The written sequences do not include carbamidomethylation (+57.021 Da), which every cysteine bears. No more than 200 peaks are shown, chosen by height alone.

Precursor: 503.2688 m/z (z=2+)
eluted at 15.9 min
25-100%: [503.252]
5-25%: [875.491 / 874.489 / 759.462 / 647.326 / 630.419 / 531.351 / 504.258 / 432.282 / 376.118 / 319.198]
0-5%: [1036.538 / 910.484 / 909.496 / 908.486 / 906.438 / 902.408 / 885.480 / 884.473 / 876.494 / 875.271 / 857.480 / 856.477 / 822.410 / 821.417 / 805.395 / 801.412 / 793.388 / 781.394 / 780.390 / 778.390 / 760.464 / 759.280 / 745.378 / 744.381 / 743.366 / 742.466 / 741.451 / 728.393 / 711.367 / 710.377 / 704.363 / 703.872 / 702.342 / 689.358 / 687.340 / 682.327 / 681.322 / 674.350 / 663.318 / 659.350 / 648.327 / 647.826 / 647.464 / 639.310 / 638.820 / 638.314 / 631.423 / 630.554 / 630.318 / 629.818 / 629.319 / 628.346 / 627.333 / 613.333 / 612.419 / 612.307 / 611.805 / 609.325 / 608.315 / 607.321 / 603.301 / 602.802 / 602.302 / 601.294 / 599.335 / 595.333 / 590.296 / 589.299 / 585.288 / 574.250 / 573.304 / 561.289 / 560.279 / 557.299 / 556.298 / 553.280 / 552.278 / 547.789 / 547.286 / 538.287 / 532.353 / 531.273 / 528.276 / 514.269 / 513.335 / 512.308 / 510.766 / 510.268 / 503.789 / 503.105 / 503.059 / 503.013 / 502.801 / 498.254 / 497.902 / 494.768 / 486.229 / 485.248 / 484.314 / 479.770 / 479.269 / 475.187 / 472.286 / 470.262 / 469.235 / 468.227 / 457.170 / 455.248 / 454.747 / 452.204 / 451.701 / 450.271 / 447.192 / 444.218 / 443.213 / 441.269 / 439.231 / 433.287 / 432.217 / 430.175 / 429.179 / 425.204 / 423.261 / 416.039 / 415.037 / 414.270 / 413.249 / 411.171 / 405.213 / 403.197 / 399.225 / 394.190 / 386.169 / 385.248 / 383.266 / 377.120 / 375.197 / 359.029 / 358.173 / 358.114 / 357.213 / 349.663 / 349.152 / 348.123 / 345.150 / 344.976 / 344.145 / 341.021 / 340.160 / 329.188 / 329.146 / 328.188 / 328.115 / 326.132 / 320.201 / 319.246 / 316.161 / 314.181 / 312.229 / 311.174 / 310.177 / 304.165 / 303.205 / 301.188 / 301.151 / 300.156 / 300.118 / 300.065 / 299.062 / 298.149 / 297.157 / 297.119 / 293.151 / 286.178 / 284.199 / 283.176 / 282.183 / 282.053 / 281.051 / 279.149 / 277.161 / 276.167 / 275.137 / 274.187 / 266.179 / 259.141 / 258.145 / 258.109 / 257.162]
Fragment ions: 319.198 y3 +ATK; 432.282 y4 +L; 531.351 y5 +V; 266.179 y5++; 630.419 y6 +V; 759.462 y7 +E; 874.489 y8 +D; 376.118 b3 +MDE; 475.187 b4 +V; 574.250 b5 +V; 687.340 b6 +L; 301.188 y3-H2O; 414.270 y4-H2O; 513.335 y5-H2O; 741.451 y7-H2O; 856.477 y8-H2O; 348.123 a3; 447.192 a4; 284.199 internal-VLA; 310.177 internal-EVV-H2O; 312.229 internal-VVL; 328.188 internal-EVV; 344.145 internal-DEV; 383.266 internal-VVLA; 385.248 internal-VLAT; 441.269 internal-EVVL; 443.213 internal-DEVV; 320.201 y3 isotope; 329.188 internal-EVV isotope; 345.150 internal-DEV isotope; 377.120 b3 isotope; 433.287 y4 isotope; 444.218 internal-DEVV isotope; 532.353 y5 isotope; 631.423 y6 isotope; 760.464 y7 isotope; 857.480 y8-H2O isotope; 875.491 y8 isotope; 876.494 y8 2nd isotope
Suggested sequence: MDEVVLATK
Confidence: very high
Other possibilities: none
Modified residues: none; Elemental formula: C43H76N10O15S; Calculated monoisotopic mass: 1004.5212 Da; Error: +1.8 ppm; Cleavages seen: 6 of 8; Measured neutral mass: 1004.523 Da
Apparently also in the isolation window: TLAEGQKVEFETR/3 at m/z 503.26, with 276.167 y2; 286.178 b3; 552.278 y4; 681.322 y5; 728.393 b7; 780.390 y6; 908.486 y7; 1036.538 y8

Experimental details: Organism(s): Myxococcus xanthus. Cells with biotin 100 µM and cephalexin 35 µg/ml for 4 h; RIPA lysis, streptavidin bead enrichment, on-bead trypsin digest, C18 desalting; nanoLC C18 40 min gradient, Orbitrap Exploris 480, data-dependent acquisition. The sample: material: cells; treatment: biotin 100 µM and cephalexin 35 µg/ml; time: 4 h; medium: 1% CTT liquid medium; extract: streptavidin enrichment of biotinylated proteins, on-bead tryptic digest. The proteins were cleaved with trypsin. MS2 spectra: HCD, acquired on Orbitrap Exploris 480.